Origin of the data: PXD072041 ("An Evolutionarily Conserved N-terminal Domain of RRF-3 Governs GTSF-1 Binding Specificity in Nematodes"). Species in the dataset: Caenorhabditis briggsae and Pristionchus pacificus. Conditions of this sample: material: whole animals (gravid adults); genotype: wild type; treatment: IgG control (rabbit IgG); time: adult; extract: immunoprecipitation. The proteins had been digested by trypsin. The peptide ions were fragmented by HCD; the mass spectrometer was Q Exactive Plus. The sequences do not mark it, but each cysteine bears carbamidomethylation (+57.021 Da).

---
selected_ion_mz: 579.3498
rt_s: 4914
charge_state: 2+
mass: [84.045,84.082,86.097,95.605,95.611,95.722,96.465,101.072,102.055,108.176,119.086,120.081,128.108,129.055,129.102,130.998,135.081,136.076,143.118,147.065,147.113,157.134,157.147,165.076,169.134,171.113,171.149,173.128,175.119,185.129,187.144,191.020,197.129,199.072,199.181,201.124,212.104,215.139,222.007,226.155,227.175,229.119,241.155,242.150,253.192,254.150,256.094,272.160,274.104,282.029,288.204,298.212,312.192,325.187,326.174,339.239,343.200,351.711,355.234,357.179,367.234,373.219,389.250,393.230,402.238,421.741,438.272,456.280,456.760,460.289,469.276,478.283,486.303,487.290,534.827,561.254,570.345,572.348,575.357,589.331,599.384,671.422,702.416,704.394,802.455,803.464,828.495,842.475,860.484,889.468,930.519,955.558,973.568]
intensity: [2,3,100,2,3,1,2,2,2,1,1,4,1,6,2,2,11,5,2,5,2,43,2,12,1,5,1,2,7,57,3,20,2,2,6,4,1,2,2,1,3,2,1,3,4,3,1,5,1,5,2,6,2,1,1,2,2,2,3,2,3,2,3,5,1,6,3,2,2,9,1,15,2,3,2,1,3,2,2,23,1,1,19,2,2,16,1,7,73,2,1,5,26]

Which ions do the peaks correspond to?
175.119 (y(1)+) | 288.204 (y(2)+) | 389.250 (y(3)+) | 460.289 (y(4)+) | 589.331 (y(5)+) | 702.416 (y(6)+) | 351.711 (y(6)++) | 803.464 (y(7)+) | 402.238 (y(7)++) | 860.484 (y(8)+) | 973.568 (y(9)+) | 487.290 (y(9)++) | 185.129 (b(2)+) | 298.212 (b(3)+) | 355.234 (b(4)+) | 456.280 (b(5)+) | 343.200 (y(6)-NH3++) | 393.230 (y(7)-H2O++) | 842.475 (y(8)-H2O+) | 421.741 (y(8)-H2O++) | 955.558 (y(9)-H2O+) | 478.283 (y(9)-H2O++) | 534.827 (y(10)-H2O++) | 438.272 (b(5)-H2O+) | 157.134 (a(2)+) | 570.345 (p-H2O++) | 143.118 (int. IG-CO) | 171.113 (int. IG) | 187.144 (int. TI-CO) | 197.129 (int. TI-H2O) | 199.181 (int. LI-CO) | 215.139 (int. TI) | 227.175 (int. LI) | 254.150 (int. IGT-H2O) | 272.160 (int. IGT) | 84.045 (immonium E-H2O) | 86.097 (immonium L/I) | 102.055 (immonium E)

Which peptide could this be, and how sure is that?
{"ALIGTIEATIR": "99%"}

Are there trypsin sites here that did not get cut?
Count: 0.

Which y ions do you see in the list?
y1, y2, y3, y4, y5, y6, y7, y8 and y9.

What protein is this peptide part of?
Uncharacterized protein (L3Y34_014229, A0AAE9DQ13, Caenorhabditis briggsae), residues 522 to 532; it is shared, with other genes numbering 3.

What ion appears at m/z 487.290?
m/z 487.290 is labelled y(9)++, which refers to the last 9 residues (IGTIEATIR), charge 2+.